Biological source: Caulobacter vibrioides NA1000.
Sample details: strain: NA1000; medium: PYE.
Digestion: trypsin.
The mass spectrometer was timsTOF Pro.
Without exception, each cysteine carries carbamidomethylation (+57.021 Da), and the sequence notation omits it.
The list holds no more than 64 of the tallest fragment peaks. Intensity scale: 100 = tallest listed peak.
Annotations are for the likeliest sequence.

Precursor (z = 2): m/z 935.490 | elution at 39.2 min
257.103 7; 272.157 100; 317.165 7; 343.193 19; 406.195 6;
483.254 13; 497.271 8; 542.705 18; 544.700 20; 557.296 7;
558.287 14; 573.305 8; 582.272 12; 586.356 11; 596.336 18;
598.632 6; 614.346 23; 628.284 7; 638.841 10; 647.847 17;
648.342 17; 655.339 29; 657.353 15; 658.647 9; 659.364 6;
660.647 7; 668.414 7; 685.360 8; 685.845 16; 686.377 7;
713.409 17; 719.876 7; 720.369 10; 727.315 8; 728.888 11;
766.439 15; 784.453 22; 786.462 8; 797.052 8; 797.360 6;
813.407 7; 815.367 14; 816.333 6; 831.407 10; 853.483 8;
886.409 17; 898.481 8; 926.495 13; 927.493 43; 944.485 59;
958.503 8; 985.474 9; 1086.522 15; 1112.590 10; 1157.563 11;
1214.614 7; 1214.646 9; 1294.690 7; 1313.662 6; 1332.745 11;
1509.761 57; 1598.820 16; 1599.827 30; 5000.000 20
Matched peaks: 272.157 y3 +PVG, 343.193 y4 +A, 558.287 y7 +GSA, 657.353 y8 +V, 926.495 y11 +PAT, 1086.522 y12 +C, 1157.563 y13 +A, 614.346 b7, 713.409 b8 +V, 784.453 b9 +A, 944.485 b10 +C, 1112.590 b12 +PA, 1598.820 b18, 483.254 b6-H2O, 596.336 b7-H2O, 766.439 b9-H2O, 1294.690 b14-H2O, 1509.761 b17-H2O, 586.356 a7
Potential peptides:
- LVSGGSLVACPATVGSAAPVG - 90%
Modified residues: only the fixed ones | Monoisotopic mass: 1868.9666 Da | Explained intensity: 47% | Backbone bonds with an ion: 9 of 20 | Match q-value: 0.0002 | Source protein: OAR protein (CCNA_00974, A0A0H3C6X0) | Species: Caulobacter vibrioides | Specificity: one end was not made by the enzyme | Order not fixed by the main ion series: L1-L7, P11-A12, G15-A17, P19-G21